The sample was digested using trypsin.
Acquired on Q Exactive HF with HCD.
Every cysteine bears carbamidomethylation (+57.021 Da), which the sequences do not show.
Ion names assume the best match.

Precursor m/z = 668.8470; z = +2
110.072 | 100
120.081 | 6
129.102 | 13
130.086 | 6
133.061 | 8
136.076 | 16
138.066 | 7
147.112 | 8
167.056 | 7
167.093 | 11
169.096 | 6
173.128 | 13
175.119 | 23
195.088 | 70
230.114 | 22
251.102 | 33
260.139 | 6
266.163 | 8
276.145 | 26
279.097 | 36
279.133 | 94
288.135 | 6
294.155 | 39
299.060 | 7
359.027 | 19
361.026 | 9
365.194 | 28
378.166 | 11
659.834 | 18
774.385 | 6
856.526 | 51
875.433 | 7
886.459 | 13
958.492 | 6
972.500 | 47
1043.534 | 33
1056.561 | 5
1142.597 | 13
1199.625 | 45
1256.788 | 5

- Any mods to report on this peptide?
  No modification to report.

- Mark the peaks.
  y1 +R: 175.119
y8: 972.500
y9 +A: 1043.534
y10 +V: 1142.597
y11 +G: 1199.625
b2 +HG: 195.088
b3 +V: 294.155
b4 +A: 365.194
b3-H2O: 276.145
a2: 167.093
a3: 266.163
precursor-H2O^2: 659.834
int AP: 169.096
imm. H: 110.072

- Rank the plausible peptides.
  HGVAPTVEELER (confidence 0.99)